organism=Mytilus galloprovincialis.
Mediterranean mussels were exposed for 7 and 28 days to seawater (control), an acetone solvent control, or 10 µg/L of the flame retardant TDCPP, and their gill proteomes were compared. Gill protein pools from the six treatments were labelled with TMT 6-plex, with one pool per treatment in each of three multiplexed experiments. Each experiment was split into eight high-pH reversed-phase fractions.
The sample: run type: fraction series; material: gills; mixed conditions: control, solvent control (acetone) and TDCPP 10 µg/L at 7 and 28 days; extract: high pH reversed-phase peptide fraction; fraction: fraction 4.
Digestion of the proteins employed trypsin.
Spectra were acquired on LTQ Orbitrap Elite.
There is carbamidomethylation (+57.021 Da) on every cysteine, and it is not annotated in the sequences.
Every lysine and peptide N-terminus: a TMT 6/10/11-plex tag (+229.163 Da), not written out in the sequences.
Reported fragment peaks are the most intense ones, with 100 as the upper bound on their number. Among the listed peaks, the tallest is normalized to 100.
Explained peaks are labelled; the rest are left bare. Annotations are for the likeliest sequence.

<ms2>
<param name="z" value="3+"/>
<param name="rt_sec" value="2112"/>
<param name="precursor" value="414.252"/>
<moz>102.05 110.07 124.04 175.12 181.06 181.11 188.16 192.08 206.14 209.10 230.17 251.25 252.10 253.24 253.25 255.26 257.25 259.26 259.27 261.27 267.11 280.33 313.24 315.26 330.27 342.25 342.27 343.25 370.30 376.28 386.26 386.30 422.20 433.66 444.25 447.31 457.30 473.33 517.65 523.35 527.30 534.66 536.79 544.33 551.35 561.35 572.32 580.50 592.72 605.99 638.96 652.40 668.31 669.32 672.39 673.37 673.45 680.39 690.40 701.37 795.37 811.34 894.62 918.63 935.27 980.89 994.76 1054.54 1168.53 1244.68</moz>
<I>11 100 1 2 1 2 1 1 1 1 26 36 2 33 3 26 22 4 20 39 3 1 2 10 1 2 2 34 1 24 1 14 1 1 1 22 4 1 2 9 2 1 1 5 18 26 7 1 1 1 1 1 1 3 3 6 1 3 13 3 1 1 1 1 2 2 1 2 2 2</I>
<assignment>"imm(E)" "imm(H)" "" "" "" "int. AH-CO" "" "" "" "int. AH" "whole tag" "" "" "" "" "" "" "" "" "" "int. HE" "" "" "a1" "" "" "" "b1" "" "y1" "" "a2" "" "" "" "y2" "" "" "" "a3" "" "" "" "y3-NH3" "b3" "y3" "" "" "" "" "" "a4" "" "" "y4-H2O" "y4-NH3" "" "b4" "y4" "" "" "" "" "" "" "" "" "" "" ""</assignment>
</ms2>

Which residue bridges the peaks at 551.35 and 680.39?
Observed difference: 129.04. Matching residue: glutamate (E). Residue mass: 129.04.

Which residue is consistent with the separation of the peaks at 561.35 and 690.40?
A gap of 129.05 fits glutamate (E), residue mass 129.04.

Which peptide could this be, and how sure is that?
LAHENAK - very likely

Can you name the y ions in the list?
y1, y2, y3 and y4.

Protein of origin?
Tryptophan--tRNA ligase, cytoplasmic (MGAL_10B021588, A0A8B6CDT5), residues 155 to 161 (other genes whose proteins hold it: 1).

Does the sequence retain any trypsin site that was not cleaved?
There are none.